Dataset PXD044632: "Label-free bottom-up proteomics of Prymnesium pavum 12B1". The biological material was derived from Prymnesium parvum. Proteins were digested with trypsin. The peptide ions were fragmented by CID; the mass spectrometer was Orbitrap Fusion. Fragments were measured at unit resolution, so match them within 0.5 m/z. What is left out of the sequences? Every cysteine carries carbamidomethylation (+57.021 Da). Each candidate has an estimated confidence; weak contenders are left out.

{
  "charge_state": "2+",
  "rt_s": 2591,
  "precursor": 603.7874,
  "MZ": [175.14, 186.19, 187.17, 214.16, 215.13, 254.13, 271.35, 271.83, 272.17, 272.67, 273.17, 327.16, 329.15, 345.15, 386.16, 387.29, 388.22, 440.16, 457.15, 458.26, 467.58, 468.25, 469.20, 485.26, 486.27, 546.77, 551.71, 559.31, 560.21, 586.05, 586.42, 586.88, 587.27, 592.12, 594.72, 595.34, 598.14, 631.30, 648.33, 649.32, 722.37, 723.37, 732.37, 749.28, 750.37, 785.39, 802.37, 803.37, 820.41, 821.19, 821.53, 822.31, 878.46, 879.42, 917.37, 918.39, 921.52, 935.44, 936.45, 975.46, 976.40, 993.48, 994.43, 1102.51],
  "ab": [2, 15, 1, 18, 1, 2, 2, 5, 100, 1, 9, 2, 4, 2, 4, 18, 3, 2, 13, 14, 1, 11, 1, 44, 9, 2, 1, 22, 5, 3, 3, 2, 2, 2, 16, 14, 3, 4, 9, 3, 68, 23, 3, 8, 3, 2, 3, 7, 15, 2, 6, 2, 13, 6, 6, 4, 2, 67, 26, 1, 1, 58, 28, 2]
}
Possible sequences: {"NVDGVYTADPR": "99%"}
Modified residues: none
Chemical formula: C51H79N15O19
Error: -6.1 ppm
Explained intensity: 86%
Bond coverage: 9 of 10
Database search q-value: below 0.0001
Source protein: ACT domain-containing protein (AB1Y20_003357, A0AB34JAN3)
Taxon: Prymnesium parvum
Residues whose order the peaks leave open: N1-V2
Annotated peaks: {"y1+": 175.14, "y2+": 272.17, "y3+": 387.29, "y4+": 458.26, "y5+": 559.31, "y6+": 722.37, "y8+": 878.46, "y9+": 993.48, "b2+": 214.16, "b3+": 329.15, "b4+": 386.16, "b5+": 485.26, "b6+": 648.33, "b7+": 749.28, "b8+": 820.41, "b9+": 935.44, "b5-NH3+": 468.25, "b6-NH3+": 631.30, "b7-NH3+": 732.37, "b8-H2O+": 802.37, "b9-H2O+": 917.37, "a2+": 186.19, "prec-H2O++": 594.72, "y3+ iso1": 388.22, "b5-NH3+ iso1": 469.20, "b5+ iso1": 486.27, "y5+ iso1": 560.21, "b6+ iso1": 649.32, "y6+ iso1": 723.37, "b7+ iso1": 750.37, "y8+ iso1": 879.42, "b9+ iso1": 936.45, "y9+ iso1": 994.43}